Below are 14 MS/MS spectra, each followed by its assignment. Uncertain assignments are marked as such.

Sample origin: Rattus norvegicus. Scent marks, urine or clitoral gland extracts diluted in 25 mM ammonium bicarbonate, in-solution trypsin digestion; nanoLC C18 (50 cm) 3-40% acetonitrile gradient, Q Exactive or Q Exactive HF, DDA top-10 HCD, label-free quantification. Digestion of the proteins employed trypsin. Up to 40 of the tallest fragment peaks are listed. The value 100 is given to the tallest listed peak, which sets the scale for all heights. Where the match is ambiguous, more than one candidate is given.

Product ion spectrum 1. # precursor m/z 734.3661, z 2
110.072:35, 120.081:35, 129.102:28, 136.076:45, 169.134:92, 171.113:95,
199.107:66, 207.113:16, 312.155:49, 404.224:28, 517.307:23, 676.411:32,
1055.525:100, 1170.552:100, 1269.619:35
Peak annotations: 120.081 = immonium F; 136.076 = immonium Y; 171.113 = a2; 199.107 = b2; 312.155 = int PVD; 404.224 = y3; 517.307 = y4; 1055.525 = y9; 1170.552 = y10; 1269.619 = y11
Best match: TPVDGGFNYIQTR 0.90
Modifications: none | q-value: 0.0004 | Protein match: Prolactin-inducible protein homolog (Pip, O70417) | Precursor neutral mass: 1466.718 Da | Termini: one end was not made by the enzyme | Stretches of unproven order: T1-P2, G5-Y9, Q11-R13

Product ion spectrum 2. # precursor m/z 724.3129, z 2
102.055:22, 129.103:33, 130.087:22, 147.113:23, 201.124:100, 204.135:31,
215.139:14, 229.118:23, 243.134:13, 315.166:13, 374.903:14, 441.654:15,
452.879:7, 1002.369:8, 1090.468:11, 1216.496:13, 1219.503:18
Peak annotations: 102.055 = immonium E; 129.103 = y1-H2O; 130.087 = y1-NH3; 147.113 = y1; 201.124 = a2; 204.135 = y2; 215.139 = int LE-CO; 229.118 = b2; 243.134 = int LE; 315.166 = y3-H2O; 1002.369 = b8; 1090.468 = y9; 1219.503 = y10
Best match: DLEESNYELEGK + a sodium ion in place of a proton (+21.982 Da) (site open) 0.40; alternatively another sequence or form 0.60
Precursor neutral mass: 1446.611 Da

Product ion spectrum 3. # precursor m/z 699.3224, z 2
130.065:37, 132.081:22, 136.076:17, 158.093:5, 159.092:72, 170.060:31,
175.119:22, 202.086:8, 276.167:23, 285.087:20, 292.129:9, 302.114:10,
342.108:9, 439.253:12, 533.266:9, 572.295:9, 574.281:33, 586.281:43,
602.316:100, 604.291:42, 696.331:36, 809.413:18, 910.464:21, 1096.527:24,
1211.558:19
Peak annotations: 136.076 = immonium Y; 158.093 = y1-NH3; 159.092 = immonium W; 175.119 = y1; 276.167 = y2; 292.129 = int YQ; 302.114 = b2; 533.266 = y4; 696.331 = y5; 809.413 = y6; 910.464 = y7; 1096.527 = y9; 1211.558 = y10
Best match: WDGETLYQETR 0.99
Modifications: none | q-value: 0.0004 | Protein match: Lactoperoxidase (Lpo, A0ABK0KX43) | Precursor neutral mass: 1396.630 Da | Termini: one end was not made by the enzyme | Stretches of unproven order: G3-E4, Q8-E9

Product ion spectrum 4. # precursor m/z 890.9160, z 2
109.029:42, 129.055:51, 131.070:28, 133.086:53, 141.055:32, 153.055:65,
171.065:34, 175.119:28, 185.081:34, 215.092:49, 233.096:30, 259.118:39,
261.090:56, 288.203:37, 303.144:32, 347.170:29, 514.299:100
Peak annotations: 175.119 = y1; 233.096 = a2; 261.090 = b2; 288.203 = y2; 514.299 = y4
Best match: MELQEENM(ox)FVPEIR 0.65; alternatively another sequence or form 0.35
Precursor neutral mass: 1779.817 Da

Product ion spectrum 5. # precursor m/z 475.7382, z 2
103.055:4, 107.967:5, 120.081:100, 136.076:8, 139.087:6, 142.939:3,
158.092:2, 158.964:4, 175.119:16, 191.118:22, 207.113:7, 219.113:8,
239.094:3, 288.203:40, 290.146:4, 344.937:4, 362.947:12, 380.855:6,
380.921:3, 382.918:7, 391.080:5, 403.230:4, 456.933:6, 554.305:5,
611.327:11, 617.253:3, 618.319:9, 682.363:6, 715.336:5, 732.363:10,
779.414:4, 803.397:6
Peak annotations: 120.081 = immonium F; 158.092 = y1-NH3; 175.119 = y1; 191.118 = a2; 219.113 = b2; 288.203 = y2; 403.230 = y3; 618.319 = y5; 715.336 = y6-NH3; 732.363 = y6; 803.397 = y7
Best match: FANSQDIR 0.99
Modifications: none | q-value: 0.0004 | Protein match: Pro-epidermal growth factor (Egf, P07522) | Precursor neutral mass: 949.462 Da | Termini: one end was not made by the enzyme | Stretches of unproven order: S4-Q5

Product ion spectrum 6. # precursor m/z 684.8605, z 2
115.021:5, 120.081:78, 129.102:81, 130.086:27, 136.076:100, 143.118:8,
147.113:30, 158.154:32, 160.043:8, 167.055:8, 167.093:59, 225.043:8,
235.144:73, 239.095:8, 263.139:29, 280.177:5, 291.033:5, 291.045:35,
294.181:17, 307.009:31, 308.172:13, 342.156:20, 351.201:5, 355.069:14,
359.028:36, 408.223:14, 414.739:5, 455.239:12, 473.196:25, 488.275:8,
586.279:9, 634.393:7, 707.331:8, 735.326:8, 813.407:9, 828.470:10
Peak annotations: 120.081 = immonium F; 129.102 = y1-H2O; 130.086 = y1-NH3; 136.076 = immonium Y; 147.113 = y1; 235.144 = a2; 263.139 = b2; 280.177 = int H(cam)L-CO; 294.181 = y2; 308.172 = int H(cam)L; 342.156 = int FH(cam); 408.223 = y3; 414.739 = y6++; 455.239 = int FH(cam)L; 473.196 = int MFH(cam); 488.275 = y7++; 586.279 = int MFH(cam)L; 634.393 = y5; 707.331 = a5; 735.326 = b5; 828.470 = y6
Best match: YVMFH(cam)LINFK 0.75; alternatively another sequence or form 0.25
Precursor neutral mass: 1367.706 Da

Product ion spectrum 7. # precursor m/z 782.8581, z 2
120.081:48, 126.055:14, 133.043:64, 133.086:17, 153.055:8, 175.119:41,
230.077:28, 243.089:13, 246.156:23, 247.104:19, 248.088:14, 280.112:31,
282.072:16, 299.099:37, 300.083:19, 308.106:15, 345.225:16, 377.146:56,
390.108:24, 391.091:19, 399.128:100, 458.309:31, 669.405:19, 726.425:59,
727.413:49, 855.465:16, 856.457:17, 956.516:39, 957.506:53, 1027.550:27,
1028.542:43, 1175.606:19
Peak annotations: 120.081 = immonium F; 133.043 = immonium C(cam); 175.119 = y1; 230.077 = b2; 246.156 = y2; 345.225 = y3; 390.108 = b3; 458.309 = y4; 727.413 = y7; 856.457 = y8; 957.506 = y9; 1028.542 = y10; 1175.606 = y11
Best match: DNC(cam)FATEGPN(deam)LVAR 0.30; alternatively another sequence or form 0.70
Precursor neutral mass: 1563.702 Da

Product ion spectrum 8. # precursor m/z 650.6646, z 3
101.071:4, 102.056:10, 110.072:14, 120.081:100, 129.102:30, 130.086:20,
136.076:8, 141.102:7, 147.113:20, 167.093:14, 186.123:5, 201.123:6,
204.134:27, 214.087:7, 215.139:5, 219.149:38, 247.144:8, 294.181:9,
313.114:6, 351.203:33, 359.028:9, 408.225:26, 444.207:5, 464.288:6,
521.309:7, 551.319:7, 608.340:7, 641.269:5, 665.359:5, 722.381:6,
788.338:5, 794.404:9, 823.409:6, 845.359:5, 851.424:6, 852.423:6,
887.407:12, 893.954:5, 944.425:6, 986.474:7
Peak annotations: 101.071 = immonium Q; 110.072 = immonium H; 120.081 = immonium F; 129.102 = y1-H2O; 130.086 = y1-NH3; 147.113 = y1; 201.123 = int SL; 219.149 = a2; 247.144 = b2; 294.181 = y2; 351.203 = y3; 444.207 = b7++; 464.288 = y4; 551.319 = y5; 665.359 = y6; 823.409 = b7-CH4SO; 851.424 = y7; 852.423 = y14++; 887.407 = b7; 986.474 = b8
Best match: VFM(ox)QHIDVLE(cam)NSLGFK 0.65; alternatively another sequence or form 0.35
Precursor neutral mass: 1948.972 Da

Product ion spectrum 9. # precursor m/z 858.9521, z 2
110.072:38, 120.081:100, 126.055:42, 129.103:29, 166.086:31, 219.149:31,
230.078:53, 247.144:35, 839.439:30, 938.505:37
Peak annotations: 110.072 = immonium H; 120.081 = immonium F; 166.086 = y1; 219.149 = a2; 247.144 = b2; 839.439 = b7; 938.505 = b8
Best match: VFVQHIDVLENSLGF 0.90
Modifications: none | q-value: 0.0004 | Precursor neutral mass: 1715.890 Da | Termini: one end was not made by the enzyme | Stretches of unproven order: V1-F2, V3-D7, L9-G14

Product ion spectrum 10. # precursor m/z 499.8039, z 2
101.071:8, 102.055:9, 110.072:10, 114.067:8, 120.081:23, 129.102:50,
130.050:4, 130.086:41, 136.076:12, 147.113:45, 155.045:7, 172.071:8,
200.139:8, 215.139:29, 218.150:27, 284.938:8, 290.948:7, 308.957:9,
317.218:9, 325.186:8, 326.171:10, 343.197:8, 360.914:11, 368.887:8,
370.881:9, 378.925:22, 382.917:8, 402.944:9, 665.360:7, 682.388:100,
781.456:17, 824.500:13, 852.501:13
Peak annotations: 129.102 = y1-H2O; 130.086 = y1-NH3; 147.113 = y1; 200.139 = b2; 317.218 = y3; 665.360 = b8-NH3; 682.388 = b8; 781.456 = y9-H2O; 824.500 = a10; 852.501 = b10
Best match: KAGALGSPGLK 0.20; alternatively TISSRPPLK 0.10; alternatively another sequence or form 0.70
Another sequence also explains some of the peaks.
Precursor neutral mass: 997.593 Da

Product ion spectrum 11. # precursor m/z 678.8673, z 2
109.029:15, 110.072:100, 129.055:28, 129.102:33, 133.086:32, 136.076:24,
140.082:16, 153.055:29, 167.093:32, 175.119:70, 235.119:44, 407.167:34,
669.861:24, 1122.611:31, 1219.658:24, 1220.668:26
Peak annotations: 110.072 = immonium H; 136.076 = immonium Y; 175.119 = y1; 235.119 = b2; 407.167 = b3; 669.861 = precursor-H2O++; 1122.611 = y9; 1219.658 = y10; 1220.668 = y10 M+1
Best match: HPD(cam)YSVSLLLR 0.40; alternatively another sequence or form 0.60
Precursor neutral mass: 1355.720 Da

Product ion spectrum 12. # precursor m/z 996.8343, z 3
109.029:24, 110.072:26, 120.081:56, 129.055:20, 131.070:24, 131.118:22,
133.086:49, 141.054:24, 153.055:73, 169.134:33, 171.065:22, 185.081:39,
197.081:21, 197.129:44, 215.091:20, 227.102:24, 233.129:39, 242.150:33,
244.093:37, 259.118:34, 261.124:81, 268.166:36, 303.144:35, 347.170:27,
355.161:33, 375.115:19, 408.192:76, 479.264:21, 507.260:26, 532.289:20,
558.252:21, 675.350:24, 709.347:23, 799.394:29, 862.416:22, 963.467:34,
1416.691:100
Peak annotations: 110.072 = immonium H; 120.081 = immonium F; 242.150 = b2; 268.166 = int PVA; 355.161 = int PEQ; 408.192 = int PYF; 507.260 = int PYFV; 532.289 = y4; 675.350 = int PVAPYF; 799.394 = b7; 862.416 = y7; 963.467 = y8; 1416.691 = y12
Best match: LQDQTNVPVAPYFVPEQVTGSWHTFK 0.60; alternatively another sequence or form 0.40
Precursor neutral mass: 2987.481 Da

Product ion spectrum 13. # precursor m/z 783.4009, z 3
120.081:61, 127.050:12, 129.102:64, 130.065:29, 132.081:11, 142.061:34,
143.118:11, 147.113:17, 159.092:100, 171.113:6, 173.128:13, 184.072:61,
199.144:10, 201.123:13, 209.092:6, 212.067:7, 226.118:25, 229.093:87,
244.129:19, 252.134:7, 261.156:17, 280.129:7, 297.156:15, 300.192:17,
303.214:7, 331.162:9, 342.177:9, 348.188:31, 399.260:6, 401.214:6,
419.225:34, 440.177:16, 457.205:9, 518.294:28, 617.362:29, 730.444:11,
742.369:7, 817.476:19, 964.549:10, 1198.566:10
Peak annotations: 120.081 = immonium F; 129.102 = y1-H2O; 143.118 = int VA-CO; 147.113 = y1; 159.092 = immonium W; 171.113 = int VA; 173.128 = int SI-CO; 199.144 = int VV; 201.123 = int SI; 212.067 = b2-NH3; 229.093 = b2; 244.129 = y2-NH3; 261.156 = y2; 300.192 = int SIV; 331.162 = y3-NH3; 342.177 = b3; 348.188 = y3; 399.260 = int SIVV; 401.214 = y4-H2O; 419.225 = y4; 440.177 = b4-NH3; 457.205 = b4; 518.294 = y5; 617.362 = y6; 730.444 = y7; 817.476 = y8; 964.549 = y9; 1198.566 = b11
Best match: (cam)-GNLDVDKLNGDWFSIVVASNK 0.70; alternatively another sequence or form 0.30
Precursor neutral mass: 2347.181 Da

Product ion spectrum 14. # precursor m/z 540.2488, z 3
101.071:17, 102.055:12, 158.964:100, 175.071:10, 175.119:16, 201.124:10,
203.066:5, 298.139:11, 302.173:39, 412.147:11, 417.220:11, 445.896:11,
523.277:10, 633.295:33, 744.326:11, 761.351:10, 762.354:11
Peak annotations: 101.071 = immonium Q; 102.055 = immonium E; 175.071 = a2; 175.119 = y1; 203.066 = b2; 298.139 = b3-H2O; 417.220 = y3; 633.295 = y5; 744.326 = y6-NH3; 761.351 = y6
Best match: DSLEGQDLQSENQR 0.90
Modifications: none | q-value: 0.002 | Protein match: Lipoprotein(a) like 2, pseudogene (Lpal2, D3ZVB6) | Precursor neutral mass: 1617.725 Da | Termini: one end was not made by the enzyme | Stretches of unproven order: D1-S2, L3-L8, S10-E11, N12-Q13